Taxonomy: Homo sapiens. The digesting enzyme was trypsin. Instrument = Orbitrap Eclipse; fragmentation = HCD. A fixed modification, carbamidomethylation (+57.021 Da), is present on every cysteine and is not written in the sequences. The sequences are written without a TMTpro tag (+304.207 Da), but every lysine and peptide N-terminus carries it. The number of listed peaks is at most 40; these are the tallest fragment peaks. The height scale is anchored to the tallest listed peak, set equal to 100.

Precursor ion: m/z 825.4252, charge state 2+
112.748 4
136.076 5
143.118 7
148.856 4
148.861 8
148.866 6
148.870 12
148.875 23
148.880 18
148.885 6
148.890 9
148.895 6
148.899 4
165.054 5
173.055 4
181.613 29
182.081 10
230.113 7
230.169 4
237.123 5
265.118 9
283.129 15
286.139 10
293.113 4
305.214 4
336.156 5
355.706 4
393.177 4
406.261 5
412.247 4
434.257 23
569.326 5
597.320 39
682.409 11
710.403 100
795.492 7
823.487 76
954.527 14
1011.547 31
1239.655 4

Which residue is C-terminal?
Tyrosine (Y).

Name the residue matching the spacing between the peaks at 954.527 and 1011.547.
Taking the difference yields 57.020, in agreement with glycine (G), residue mass 57.021.

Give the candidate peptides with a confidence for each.
EYLIMGLDGATY
P(correct): 0.99

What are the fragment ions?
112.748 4 ?
136.076 5 immonium Y
143.118 7 ?
148.856 4 ?
148.861 8 ?
148.866 6 ?
148.870 12 ?
148.875 23 ?
148.880 18 ?
148.885 6 ?
148.890 9 ?
148.895 6 ?
148.899 4 ?
165.054 5 ?
173.055 4 internal DG
181.613 29 ?
182.081 10 y1
230.113 7 internal GAT
230.169 4 ?
237.123 5 ?
265.118 9 y2-H2O
283.129 15 y2
286.139 10 internal GLD
293.113 4 ?
305.214 4 whole tag
336.156 5 y3-H2O
355.706 4 ?
393.177 4 y4-H2O
406.261 5 a1
412.247 4 ?
434.257 23 b1
569.326 5 a2
597.320 39 b2
682.409 11 a3
710.403 100 b3
795.492 7 a4
823.487 76 b4
954.527 14 b5
1011.547 31 b6
1239.655 4 b8